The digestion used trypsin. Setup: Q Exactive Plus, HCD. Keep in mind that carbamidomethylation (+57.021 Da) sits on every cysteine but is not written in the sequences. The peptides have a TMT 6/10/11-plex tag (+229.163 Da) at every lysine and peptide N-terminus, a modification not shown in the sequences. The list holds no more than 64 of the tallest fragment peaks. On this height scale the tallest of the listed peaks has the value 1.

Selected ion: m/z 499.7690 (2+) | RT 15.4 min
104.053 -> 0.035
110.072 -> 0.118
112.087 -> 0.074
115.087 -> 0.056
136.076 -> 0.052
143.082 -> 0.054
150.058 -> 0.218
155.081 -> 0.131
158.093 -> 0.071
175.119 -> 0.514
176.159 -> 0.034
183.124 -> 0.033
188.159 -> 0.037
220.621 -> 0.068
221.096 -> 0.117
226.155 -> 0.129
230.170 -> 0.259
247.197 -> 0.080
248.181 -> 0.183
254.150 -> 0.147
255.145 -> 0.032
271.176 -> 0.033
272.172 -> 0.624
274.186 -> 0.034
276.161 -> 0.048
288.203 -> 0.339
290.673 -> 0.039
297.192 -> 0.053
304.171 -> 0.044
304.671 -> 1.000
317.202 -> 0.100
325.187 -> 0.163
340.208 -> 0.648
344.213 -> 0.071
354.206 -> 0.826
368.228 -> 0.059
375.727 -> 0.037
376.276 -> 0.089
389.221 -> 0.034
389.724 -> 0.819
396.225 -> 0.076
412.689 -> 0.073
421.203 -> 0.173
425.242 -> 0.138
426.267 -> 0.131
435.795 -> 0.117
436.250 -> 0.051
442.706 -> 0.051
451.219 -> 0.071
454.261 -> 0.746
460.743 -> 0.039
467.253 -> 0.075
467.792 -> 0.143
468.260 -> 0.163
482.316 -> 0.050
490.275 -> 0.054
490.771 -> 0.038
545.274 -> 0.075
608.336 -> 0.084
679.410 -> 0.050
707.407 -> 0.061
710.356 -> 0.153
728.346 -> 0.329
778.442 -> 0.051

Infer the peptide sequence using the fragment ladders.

Precursor record: m/z 499.7690 | charge 2+ | neutral mass 997.523 Da.

Here is the y series, read from the C-terminus and starting from water plus a proton (19.018):
y1 150.058: +131.040 = M
y2 221.096: +71.038 = A
y? 545.274: +324.178 = a gap, left open
Final y -> MH+: 453.26 = a gap, perhaps H + S, after taking off the terminal +229.16

b series, N-terminal end first, starting from the mass of a proton (1.007):
b1 317.202: +316.195 = S with the terminal +229.16
b2 454.261: +137.059 = H
b4 608.336: +154.075 = a gap, perhaps G + P
b5 707.407: +99.071 = V
b6 778.442: +71.035 = A
Subtracting water and the last b ion from MH+: 202.08 = a gap, perhaps A + M, or D + S, or T + T

Putting the steps together: SH{154.075}VAAM. This is not a full sequence.

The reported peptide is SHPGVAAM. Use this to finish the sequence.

154.075 = PG (calculated 154.074)
The peptide's calculated mass is 997.522 Da.

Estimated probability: 95%
Identified fragments:
104.053,imm M
110.072,imm H
115.087,AA-CO internal
143.082,AA internal
150.058,y1+
155.081,PG internal
221.096,y2+
230.170,tag ion
254.150,PGV internal
304.671,b4++
317.202,b1+
325.187,PGVA internal
354.206,b5++
389.724,b6++
396.225,PGVAA internal
425.242,b7++
426.267,a2+
436.250,b2-H2O+
454.261,b2+
545.274,y6+
608.336,b4+
679.410,a5+
707.407,b5+
778.442,b6+